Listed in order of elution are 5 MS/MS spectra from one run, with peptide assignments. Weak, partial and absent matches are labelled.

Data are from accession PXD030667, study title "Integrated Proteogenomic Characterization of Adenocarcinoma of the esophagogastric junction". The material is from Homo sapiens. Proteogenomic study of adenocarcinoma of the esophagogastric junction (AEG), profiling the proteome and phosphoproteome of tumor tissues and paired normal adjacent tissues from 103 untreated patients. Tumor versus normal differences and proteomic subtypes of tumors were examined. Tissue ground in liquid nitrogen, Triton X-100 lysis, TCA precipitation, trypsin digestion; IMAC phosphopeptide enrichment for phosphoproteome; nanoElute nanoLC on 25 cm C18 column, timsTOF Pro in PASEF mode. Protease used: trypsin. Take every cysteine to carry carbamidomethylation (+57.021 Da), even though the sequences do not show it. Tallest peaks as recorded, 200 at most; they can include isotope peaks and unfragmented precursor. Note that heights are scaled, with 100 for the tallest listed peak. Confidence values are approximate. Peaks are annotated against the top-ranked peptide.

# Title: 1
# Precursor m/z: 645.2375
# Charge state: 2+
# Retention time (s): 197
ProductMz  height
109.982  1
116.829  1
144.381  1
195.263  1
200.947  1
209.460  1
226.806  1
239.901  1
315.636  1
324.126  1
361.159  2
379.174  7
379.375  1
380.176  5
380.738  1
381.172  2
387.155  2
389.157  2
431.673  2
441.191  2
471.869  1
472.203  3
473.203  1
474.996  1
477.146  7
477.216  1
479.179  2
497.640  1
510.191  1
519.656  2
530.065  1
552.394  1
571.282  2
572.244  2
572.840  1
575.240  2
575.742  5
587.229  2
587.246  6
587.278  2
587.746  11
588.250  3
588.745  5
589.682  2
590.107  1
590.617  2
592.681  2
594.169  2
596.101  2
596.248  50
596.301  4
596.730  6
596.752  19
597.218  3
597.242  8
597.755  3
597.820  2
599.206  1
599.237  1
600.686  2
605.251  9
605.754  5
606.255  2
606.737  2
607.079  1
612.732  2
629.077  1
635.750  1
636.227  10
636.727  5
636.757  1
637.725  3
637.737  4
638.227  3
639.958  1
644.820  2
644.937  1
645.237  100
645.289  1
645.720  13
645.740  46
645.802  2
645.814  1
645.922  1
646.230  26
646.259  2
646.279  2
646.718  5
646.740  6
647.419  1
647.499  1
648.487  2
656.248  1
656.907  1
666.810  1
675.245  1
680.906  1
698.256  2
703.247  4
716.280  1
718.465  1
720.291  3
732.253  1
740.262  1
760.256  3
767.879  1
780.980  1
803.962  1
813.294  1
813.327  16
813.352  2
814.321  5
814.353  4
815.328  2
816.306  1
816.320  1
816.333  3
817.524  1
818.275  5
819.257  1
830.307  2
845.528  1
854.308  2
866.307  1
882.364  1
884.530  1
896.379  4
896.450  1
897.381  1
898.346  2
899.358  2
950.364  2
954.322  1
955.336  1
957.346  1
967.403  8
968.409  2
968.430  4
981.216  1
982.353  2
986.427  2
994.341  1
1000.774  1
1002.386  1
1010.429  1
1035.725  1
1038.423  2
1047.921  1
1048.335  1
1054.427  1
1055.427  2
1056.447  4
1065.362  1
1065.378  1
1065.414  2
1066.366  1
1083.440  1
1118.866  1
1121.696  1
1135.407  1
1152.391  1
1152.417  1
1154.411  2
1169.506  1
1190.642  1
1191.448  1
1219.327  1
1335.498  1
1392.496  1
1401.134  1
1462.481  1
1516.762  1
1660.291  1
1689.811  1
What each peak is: 472.203 is y3, 587.229 is y4, 716.280 is y5, 813.327 is y6, 994.341 is y7, 1065.378 is y8, 1152.417 is y9, 477.146 is b4, 703.247 is b6, 818.275 is b7, 955.336 is b8, 698.256 is y5-H2O, 896.379 is y7-H3PO4, 967.403 is y8-H3PO4, 1048.335 is y8-NH3, 1054.427 is y9-H3PO4, 1135.407 is y9-NH3, 379.174 is b4-H3PO4, 720.291 is b7-H3PO4, 675.245 is a6, 596.248 is parent-H3PO4 2+, 636.227 is parent-H2O 2+, 645.237 is parent 2+, 473.203 is y3 13C, 596.752 is parent-H3PO4 2+ 13C, 636.727 is parent-H2O 2+ 13C, 645.740 is parent 2+ 13C, 897.381 is y7-H3PO4 13C, 968.409 is y8-H3PO4 13C
Sequence: HSAT(ph)PEDHCR
Confidence in the match: firm, 99%
Alternatives: none

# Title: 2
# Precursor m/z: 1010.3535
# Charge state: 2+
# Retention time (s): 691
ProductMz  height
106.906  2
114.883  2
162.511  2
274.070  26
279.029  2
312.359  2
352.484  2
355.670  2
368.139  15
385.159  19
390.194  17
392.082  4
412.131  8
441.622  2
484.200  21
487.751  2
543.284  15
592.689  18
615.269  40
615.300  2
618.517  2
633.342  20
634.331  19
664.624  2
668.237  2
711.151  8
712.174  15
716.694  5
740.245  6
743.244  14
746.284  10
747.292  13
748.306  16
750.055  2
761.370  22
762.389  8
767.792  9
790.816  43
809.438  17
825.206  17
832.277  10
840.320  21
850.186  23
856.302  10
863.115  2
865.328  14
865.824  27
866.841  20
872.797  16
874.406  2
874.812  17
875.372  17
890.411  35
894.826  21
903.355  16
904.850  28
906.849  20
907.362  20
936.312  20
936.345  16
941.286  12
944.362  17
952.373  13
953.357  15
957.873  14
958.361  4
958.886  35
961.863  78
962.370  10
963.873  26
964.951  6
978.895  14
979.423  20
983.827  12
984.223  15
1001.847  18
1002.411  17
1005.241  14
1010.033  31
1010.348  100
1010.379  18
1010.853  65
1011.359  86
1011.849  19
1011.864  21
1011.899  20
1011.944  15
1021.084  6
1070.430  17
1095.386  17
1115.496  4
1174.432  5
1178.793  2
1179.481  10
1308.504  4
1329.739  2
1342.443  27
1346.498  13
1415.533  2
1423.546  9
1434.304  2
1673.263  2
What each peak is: 761.370 is y6, 890.411 is y7, 1179.481 is y9, 1423.546 is y11, 712.174 is b6, 615.300 is y5-NH3, 743.244 is b7-H3PO4, 984.223 is b8-NH3, 1010.348 is parent 2+, 1010.853 is parent 2+ 13C, 1011.359 is parent 2+ 13C2, 1011.864 is parent 2+ 13C3
Sequence: (ac)-ADNSS(ph)DECEEENNKEK
Confidence in the match: tentative, 55%
Alternatives: (ac)-ADNS(ph)SDECEEENNKEK [speculative, 35%]
The doubt is over which residue is modified.

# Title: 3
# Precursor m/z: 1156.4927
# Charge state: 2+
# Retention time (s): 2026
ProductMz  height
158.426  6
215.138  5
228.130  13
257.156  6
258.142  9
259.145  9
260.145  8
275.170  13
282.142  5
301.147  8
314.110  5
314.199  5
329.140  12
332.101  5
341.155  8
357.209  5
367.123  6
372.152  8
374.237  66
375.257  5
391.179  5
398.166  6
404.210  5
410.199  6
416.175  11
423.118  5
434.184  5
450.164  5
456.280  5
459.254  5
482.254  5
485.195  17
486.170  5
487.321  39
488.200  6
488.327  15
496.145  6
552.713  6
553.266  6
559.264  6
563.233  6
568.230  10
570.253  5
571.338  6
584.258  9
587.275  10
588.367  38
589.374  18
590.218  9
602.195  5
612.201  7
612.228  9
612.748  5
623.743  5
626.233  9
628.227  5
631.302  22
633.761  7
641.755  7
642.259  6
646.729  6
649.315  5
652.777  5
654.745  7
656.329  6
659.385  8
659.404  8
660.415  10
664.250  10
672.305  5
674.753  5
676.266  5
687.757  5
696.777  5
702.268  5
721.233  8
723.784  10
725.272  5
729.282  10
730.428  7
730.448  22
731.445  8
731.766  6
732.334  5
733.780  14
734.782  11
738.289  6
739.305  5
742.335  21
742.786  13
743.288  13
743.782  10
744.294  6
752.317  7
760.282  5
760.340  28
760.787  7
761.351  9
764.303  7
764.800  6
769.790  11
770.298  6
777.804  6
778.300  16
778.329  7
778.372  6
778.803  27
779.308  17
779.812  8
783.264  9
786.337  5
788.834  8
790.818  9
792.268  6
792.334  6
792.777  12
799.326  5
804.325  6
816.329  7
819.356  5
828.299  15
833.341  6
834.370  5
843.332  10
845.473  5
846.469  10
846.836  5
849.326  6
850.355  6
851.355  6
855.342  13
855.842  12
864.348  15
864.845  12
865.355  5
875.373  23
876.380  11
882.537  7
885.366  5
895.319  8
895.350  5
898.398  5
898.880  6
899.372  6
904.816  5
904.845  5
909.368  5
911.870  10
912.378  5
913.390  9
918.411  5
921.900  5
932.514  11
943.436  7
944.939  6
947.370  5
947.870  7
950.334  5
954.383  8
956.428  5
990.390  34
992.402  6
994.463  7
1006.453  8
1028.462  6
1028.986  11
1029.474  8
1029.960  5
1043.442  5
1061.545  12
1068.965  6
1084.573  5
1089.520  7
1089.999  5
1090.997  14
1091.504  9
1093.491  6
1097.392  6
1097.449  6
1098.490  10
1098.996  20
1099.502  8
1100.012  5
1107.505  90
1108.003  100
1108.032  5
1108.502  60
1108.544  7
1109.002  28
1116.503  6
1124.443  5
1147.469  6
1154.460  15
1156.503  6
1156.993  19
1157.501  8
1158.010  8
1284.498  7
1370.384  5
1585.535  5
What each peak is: 275.170 is y2, 374.237 is y3, 487.321 is y4, 588.367 is y5, 659.404 is y6, 730.448 is y7, 845.473 is y8, 932.514 is y9, 1061.545 is y10, 943.436 is y17 2+, 729.282 is b7, 626.233 is b11 2+, 258.142 is y2-NH3, 357.209 is y3-NH3, 571.338 is y5-NH3, 1028.462 is y19-H2O 2+, 329.140 is b4-H3PO4, 416.175 is b5-H3PO4, 496.145 is b5-H2O, 631.302 is b7-H3PO4, 760.340 is b8-H3PO4, 875.373 is b9-H3PO4, 990.390 is b10-H3PO4, 641.755 is b12-H3PO4 2+, 742.786 is b14-H3PO4 2+, 783.264 is b14-NH3 2+, 778.300 is b15-H3PO4 2+, 864.348 is b17-H3PO4 2+, 904.816 is b17-NH3 2+, 1107.505 is parent-H3PO4 2+, 1147.469 is parent-H2O 2+, 215.138 is TI internal, 404.210 is TSSK internal, 488.200 is KEDD internal, 488.327 is y4 13C, 589.374 is y5 13C, 642.259 is b12-H3PO4 2+ 13C, 731.445 is y7 13C, 743.288 is b14-H3PO4 2+ 13C, 778.803 is b15-H3PO4 2+ 13C, 779.308 is b15-H3PO4 2+ 13C2, 779.812 is b15-H3PO4 2+ 13C3, 864.845 is b17-H3PO4 2+ 13C, 876.380 is b9-H3PO4 13C, 1108.003 is parent-H3PO4 2+ 13C, 1108.502 is parent-H3PO4 2+ 13C2, 1109.002 is parent-H3PO4 2+ 13C3
Sequence: T(ph)GSTSSKEDDYESDAATIVQK
Confidence in the match: tentative, 55%
Alternatives: TGS(ph)TSSKEDDYESDAATIVQK [speculative, 20%]; TGST(ph)SSKEDDYESDAATIVQK [speculative, 15%]; TGSTS(ph)SKEDDYESDAATIVQK [speculative, 5%]
The doubt is over which residue is modified.

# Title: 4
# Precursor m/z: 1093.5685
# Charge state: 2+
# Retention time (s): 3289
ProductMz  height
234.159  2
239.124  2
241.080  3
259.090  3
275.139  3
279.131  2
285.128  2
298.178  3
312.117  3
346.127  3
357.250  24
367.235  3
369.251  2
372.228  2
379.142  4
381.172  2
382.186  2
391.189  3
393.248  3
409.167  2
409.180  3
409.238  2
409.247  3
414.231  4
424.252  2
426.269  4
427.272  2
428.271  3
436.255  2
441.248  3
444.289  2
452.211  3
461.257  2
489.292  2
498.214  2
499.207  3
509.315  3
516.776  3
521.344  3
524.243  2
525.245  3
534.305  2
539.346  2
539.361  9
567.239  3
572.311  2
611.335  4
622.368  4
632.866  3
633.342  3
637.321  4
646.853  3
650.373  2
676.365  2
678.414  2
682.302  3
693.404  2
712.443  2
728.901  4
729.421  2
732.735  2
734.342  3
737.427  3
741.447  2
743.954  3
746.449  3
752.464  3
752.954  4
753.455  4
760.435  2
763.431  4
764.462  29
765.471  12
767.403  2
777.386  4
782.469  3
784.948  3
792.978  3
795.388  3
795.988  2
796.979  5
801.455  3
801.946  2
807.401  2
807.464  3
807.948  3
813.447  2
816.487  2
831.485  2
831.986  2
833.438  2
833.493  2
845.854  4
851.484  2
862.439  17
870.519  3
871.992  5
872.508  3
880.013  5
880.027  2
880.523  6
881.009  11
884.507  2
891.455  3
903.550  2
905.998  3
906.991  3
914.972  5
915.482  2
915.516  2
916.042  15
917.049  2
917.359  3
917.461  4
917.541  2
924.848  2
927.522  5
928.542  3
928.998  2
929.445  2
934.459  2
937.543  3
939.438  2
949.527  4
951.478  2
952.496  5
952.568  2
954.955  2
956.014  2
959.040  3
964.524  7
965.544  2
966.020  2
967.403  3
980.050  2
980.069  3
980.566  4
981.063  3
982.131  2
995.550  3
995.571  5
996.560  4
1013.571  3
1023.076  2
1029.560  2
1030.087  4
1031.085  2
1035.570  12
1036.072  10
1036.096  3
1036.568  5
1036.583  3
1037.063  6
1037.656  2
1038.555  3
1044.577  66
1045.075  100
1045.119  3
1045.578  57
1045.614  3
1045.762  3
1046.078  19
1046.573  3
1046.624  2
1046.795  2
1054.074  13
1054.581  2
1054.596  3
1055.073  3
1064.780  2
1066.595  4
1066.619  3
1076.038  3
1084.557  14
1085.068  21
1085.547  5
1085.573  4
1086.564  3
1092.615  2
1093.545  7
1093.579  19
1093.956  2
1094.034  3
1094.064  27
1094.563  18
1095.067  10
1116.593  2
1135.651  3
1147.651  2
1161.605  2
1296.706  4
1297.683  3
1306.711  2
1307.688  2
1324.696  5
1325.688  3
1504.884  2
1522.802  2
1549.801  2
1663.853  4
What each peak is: 357.250 is y3, 524.243 is y4, 637.321 is y5, 862.439 is y7, 801.455 is y13 2+, 928.998 is y16 2+, 964.524 is y17 2+, 259.090 is b2, 498.214 is b5, 682.302 is b7, 795.388 is b8, 951.478 is b9, 1161.605 is b11, 1324.696 is b12, 1549.801 is b14, 426.269 is y4-H3PO4, 539.361 is y5-H3PO4, 764.462 is y7-H3PO4, 927.522 is y8-H3PO4, 752.464 is y13-H3PO4 2+, 831.485 is y15-H3PO4 2+, 880.013 is y16-H3PO4 2+, 956.014 is y17-NH3 2+, 980.069 is y18-H3PO4 2+, 241.080 is b2-H2O, 312.117 is b3-H2O, 409.167 is b4-H2O, 567.239 is b6-H2O, 777.386 is b8-H2O, 934.459 is b9-NH3, 572.311 is b11-H2O 2+, 1307.688 is b12-NH3, 914.972 is b17-H3PO4 2+, 954.955 is b17-H2O 2+, 1044.577 is parent-H3PO4 2+, 1084.557 is parent-H2O 2+, 1085.068 is parent-NH3 2+, 298.178 is SPL internal, 622.368 is PASPLR internal, 427.272 is y4-H3PO4 13C, 765.471 is y7-H3PO4 13C, 831.986 is y15-H3PO4 2+ 13C, 980.566 is y18-H3PO4 2+ 13C, 981.063 is y18-H3PO4 2+ 13C2, 1045.075 is parent-H3PO4 2+ 13C, 1045.578 is parent-H3PO4 2+ 13C2, 1046.078 is parent-H3PO4 2+ 13C3, 1085.573 is parent-NH3 2+ 13C
Sequence: EEAPASPLRPLYPQIS(ph)PLK
Confidence in the match: firm, 99%
Alternatives: none

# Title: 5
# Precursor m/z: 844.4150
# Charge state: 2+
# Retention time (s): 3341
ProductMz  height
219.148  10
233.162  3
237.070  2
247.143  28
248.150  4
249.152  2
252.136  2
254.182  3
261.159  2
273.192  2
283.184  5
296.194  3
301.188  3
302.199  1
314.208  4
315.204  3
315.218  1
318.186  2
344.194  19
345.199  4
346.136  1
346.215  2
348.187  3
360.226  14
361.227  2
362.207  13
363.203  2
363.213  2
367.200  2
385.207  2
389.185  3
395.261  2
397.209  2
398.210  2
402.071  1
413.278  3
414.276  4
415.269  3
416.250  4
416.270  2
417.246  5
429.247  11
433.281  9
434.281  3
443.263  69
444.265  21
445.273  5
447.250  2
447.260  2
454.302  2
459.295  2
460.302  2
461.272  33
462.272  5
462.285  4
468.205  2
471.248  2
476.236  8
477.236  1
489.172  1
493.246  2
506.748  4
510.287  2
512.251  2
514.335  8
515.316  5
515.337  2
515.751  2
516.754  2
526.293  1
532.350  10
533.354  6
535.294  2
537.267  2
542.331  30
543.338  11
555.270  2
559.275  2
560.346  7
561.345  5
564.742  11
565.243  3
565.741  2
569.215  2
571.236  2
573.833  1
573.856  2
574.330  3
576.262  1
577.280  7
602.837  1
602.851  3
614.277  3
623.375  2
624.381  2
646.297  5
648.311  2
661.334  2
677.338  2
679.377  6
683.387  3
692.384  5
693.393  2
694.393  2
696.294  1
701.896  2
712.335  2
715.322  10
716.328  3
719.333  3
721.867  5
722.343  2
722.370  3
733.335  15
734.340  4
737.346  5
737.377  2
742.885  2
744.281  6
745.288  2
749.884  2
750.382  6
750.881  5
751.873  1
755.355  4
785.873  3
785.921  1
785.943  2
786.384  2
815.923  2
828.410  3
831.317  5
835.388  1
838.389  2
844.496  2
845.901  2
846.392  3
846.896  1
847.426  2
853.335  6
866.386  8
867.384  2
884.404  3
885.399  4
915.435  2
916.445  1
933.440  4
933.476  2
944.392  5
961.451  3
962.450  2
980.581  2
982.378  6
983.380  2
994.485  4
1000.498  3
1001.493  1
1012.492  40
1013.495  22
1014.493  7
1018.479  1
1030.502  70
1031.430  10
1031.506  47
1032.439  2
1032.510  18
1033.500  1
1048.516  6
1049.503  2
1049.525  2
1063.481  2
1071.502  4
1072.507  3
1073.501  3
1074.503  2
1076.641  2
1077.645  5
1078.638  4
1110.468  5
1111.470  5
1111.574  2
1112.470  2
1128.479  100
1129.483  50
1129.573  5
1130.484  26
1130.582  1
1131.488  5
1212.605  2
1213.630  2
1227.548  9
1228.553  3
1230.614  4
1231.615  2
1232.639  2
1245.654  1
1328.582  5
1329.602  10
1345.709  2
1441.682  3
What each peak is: 476.236 is y4, 577.280 is y5, 744.281 is y6, 831.317 is y7, 944.392 is y8, 1031.430 is y9, 1128.479 is y10, 564.742 is y10 2+, 1227.548 is y11, 614.277 is y11 2+, 1328.582 is y12, 1441.682 is y13, 247.143 is b2, 360.226 is b3, 461.272 is b4, 560.346 is b5, 1212.605 is b11, 559.275 is y5-H2O, 646.297 is y6-H3PO4, 733.335 is y7-H3PO4, 933.440 is y9-H3PO4, 1030.502 is y10-H3PO4, 1110.468 is y10-H2O, 515.751 is y10-H3PO4 2+, 1129.573 is y11-H3PO4, 1230.614 is y12-H3PO4, 712.335 is y13-H2O 2+, 785.873 is y14-H2O 2+, 443.263 is b4-H2O, 542.331 is b5-H2O, 219.148 is a2, 433.281 is a4, 532.350 is a5, 233.162 is FL-CO internal, 261.159 is FL internal, 296.194 is LTV-H2O internal, 314.208 is LTV internal, 344.194 is FLT-H2O internal, 362.207 is FLT internal, 385.207 is TVPS internal, 345.199 is FLT-H2O internal 13C, 361.227 is b3 13C, 363.213 is FLT internal 13C, 434.281 is a4 13C, 444.265 is b4-H2O 13C, 445.273 is b4-H2O 13C2, 462.272 is b4 13C, 477.236 is y4 13C, 533.354 is a5 13C, 543.338 is b5-H2O 13C, 561.345 is b5 13C, 565.243 is y10 2+ 13C, 565.741 is y10 2+ 13C2, 734.340 is y7-H3PO4 13C, 745.288 is y6 13C, 1031.506 is y10-H3PO4 13C, 1032.439 is y9 13C, 1032.510 is y10-H3PO4 13C2, 1111.470 is y10-H2O 13C, 1112.470 is y10-H2O 13C2, 1129.483 is y10 13C, 1130.484 is y10 13C2, 1130.582 is y11-H3PO4 13C, 1131.488 is y10 13C3, 1228.553 is y11 13C, 1231.615 is y12-H3PO4 13C
Sequence: VFLTVPSLSS(ph)TAEEK
Confidence in the match: good, 90%
Alternatives: none